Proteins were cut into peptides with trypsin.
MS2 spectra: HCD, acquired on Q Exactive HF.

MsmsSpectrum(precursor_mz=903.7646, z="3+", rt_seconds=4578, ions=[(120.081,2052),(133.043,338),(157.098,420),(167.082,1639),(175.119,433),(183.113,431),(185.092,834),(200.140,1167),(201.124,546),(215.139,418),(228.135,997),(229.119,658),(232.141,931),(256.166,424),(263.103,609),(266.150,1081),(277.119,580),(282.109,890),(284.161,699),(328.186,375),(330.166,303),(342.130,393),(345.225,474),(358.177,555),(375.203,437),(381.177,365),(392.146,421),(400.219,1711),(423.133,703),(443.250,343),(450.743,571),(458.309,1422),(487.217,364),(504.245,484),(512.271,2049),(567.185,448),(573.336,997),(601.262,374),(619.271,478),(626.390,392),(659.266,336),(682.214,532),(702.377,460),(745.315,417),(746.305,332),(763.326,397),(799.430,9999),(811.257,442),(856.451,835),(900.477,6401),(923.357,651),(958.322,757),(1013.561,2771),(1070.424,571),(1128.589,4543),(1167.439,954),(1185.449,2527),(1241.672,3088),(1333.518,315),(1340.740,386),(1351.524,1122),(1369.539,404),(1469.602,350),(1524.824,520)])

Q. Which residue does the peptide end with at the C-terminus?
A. The residue is arginine (R).

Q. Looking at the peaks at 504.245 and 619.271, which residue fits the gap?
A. Spacing 115.026 -> aspartate (D), residue mass 115.027.

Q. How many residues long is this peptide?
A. A total of 24 residues.

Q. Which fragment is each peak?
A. 120.081 imm(F) | 133.043 imm(C(cam)) | 157.098 int(PS-CO) | 167.082 int(PS-H2O) | 175.119 y1+ | 185.092 int(PS) | 200.140 a2+ | 201.124 int(LD-CO) | 215.139 int(IT) | 228.135 b2+ | 229.119 int(LD) | 232.141 y2+ | 263.103 int(FD) | 266.150 int(PSV-H2O) | 277.119 int(FE) | 284.161 int(PSV) | 328.186 int(VLD) | 330.166 int(DIT) | 342.130 int(PED) | 345.225 y3+ | 358.177 b3-NH3+ | 375.203 b3+ | 392.146 int(FED) | 400.219 y7++ | 423.133 int(C(+57.02)FD) | 443.250 int(LDIT) | 450.743 y8++ | 458.309 y4+ | 487.217 b4-NH3+ | 504.245 b4+ | 512.271 int(PSVLD) | 573.336 y5+ | 601.262 b5-H2O+ | 619.271 b5+ | 659.266 b6-NH3+ | 702.377 y6+ | 745.315 b7-H2O+ | 746.305 b7-NH3+ | 763.326 b7+ | 799.430 y7+ | 900.477 y8+ | 923.357 b8+ | 1013.561 y9+ | 1070.424 b9+ | 1128.589 y10+ | 1167.439 b10-H2O+ | 1185.449 b10+ | 1241.672 y11+ | 1340.740 y12+ | 1351.524 b12-H2O+ | 1369.539 b12+ | 1524.824 y14+

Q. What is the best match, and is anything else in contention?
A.
1) QVFEDGSC(+57.02)FDPSVLDITPEDLLGR	99%